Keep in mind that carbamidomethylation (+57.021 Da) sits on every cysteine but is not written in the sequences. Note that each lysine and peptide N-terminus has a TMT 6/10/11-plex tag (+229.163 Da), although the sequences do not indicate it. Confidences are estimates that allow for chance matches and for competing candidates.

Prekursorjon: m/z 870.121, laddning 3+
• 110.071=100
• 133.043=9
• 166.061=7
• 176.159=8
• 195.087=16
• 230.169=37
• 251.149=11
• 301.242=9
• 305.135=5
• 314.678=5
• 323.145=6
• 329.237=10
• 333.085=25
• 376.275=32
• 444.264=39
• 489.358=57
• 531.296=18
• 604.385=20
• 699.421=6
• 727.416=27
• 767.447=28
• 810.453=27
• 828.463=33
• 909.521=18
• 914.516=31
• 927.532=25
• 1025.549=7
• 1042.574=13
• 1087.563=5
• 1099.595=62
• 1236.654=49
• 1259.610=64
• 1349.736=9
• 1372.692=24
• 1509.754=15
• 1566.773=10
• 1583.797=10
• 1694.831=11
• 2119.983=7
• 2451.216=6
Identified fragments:
y1 +K	376.275
y2 +L	489.358
y3 +D	604.385
y4 +Y	767.447
y5 +F	914.516
y6 +Q	1042.574
y7 +G	1099.595
y8 +H	1236.654
y9 +I	1349.736
b1 +V	329.237
b2 +D	444.264
b3 +S	531.296
b5 +PV	727.416
b6 +T	828.463
b7 +V	927.532
b8 +C	1087.563
b10 +GD	1259.610
b11 +I	1372.692
b12 +H	1509.754
b13 +G	1566.773
b14 +Q	1694.831
b17 +FYD	2119.983
y6-NH3	1025.549
b6-H2O	810.453
b7-H2O	909.521
a1	301.242
a5	699.421
internal-HG	195.087
internal-IH	251.149
internal-HGQ	323.145
internal-CGD	333.085
immonium H	110.071
immonium C(cam)	133.043
whole tag	230.169
Putative peptide: VDSPVTVCGDIHGQFYDLK (near certain, 99%)
Modifications: only the fixed ones
Molecular formula: C111[13C]8H184N26[15N]2O35S
Monoisotopic mass: 2607.3409 Da
Matched intensity: 95%
Bonds covered: 16 of 18
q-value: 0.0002
Precursor neutral mass: 2607.341 Da

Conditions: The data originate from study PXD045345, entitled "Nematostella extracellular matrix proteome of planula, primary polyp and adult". Sample origin: Nematostella vectensis. The study defines the extracellular matrix proteome (matrisome) of the sea anemone Nematostella vectensis and how it changes across life stages. Decellularized mesoglea from planula larvae (3 dpf), primary polyps (10 dpf) and adults was analysed in biological triplicates by TMT9plex quantitative proteomics with high pH fractionation. The sample: material: decellularized mesoglea (extracellular matrix). Digestion of the proteins employed trypsin. Measured on Q Exactive.